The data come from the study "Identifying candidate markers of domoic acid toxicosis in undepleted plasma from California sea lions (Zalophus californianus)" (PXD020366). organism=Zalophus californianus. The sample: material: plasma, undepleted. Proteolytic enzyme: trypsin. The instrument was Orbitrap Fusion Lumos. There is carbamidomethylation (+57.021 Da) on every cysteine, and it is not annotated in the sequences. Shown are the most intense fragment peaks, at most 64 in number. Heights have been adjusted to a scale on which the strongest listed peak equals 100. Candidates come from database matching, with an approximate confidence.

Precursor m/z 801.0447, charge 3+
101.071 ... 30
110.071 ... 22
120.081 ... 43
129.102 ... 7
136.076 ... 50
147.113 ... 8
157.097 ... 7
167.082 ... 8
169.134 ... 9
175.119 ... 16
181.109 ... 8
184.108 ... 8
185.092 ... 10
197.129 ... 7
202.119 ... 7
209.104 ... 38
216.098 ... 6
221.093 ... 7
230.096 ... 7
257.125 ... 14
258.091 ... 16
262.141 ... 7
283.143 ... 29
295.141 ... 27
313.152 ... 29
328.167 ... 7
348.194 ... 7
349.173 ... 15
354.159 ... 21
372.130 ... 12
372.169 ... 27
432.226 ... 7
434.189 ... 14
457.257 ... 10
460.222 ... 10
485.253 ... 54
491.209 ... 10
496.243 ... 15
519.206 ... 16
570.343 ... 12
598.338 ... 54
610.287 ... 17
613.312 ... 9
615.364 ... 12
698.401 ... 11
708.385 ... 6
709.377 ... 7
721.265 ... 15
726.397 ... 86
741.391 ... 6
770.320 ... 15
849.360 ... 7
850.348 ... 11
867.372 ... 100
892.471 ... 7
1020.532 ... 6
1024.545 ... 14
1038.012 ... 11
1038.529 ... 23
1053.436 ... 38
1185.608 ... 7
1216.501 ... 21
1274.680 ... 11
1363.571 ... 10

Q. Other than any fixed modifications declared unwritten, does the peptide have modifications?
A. None to report.

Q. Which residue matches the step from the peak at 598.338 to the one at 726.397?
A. Observed difference: 128.059. Matching residue: glutamine (Q). Residue mass: 128.059.

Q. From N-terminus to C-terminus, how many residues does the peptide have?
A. 20 residues long.

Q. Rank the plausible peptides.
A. {"HAYLLQPSQFYGEPCNFSDK": "90%"}

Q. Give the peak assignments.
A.
101.071 imm. Q
110.071 imm. H
120.081 imm. F
129.102 y1-H2O+
136.076 imm. Y
147.113 y1+
157.097 int(PS-CO)
167.082 int(PS-H2O)
181.109 a2+
185.092 int(PS)
209.104 b2+
216.098 int(SQ)
221.093 int(YG)
230.096 int(PC-CO)
258.091 int(PC)
262.141 y2+
295.141 int(QPS-H2O)
313.152 int(QPS)
348.194 int(AYL)
349.173 y3+
354.159 b3-H2O+
372.169 b3+
434.189 y7++
457.257 a4+
460.222 int(PSQF)
485.253 b4+
496.243 y4+
519.206 int(PCNF)
570.343 a5+
598.338 b5+
610.287 y5+
698.401 a6+
708.385 b6-H2O+
709.377 b6-NH3+
721.265 int(PCNFSD)
726.397 b6+
770.320 y6+
849.360 y7-H2O+
850.348 y7-NH3+
867.372 y7+
892.471 b8-H2O+
1020.532 b9-H2O+
1053.436 y9+
1185.608 b10+
1216.501 y10+
1363.571 y11+

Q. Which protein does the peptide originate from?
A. Complement component C8 beta chain (C8B, A0A6J2C621), residues 86 to 105.

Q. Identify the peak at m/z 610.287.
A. Ion y5+ is the peak at m/z 610.287: the last 5 residues (NFSDK), charge 1+.

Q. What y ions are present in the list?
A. y1, y2, y3, y4, y5, y6, y7, y9, y10 and y11.